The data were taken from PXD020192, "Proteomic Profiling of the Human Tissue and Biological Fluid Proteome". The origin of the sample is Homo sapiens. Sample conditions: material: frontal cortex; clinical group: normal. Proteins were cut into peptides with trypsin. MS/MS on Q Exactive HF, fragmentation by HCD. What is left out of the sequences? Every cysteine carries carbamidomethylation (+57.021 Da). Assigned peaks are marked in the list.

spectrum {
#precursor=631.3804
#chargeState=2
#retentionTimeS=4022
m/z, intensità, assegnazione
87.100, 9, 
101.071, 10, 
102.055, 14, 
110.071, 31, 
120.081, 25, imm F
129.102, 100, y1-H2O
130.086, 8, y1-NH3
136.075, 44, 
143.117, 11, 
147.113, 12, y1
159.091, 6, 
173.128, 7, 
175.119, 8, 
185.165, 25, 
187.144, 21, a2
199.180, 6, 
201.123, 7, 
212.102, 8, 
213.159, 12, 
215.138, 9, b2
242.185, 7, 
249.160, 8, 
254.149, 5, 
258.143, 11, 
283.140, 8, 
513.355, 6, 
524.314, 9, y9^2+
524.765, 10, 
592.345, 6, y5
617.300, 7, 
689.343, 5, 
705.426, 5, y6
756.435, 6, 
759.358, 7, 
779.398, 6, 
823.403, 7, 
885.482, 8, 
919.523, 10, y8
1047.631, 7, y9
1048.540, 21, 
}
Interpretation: TLKDVIALNFK
Assignment confidence: very strong
Could also be: -
Mods: none; Error: +1.6 ppm; Matched intensity: 40%; Bonds covered: 5 of 10; Taxon: Homo sapiens; Measured neutral mass: 1260.746 Da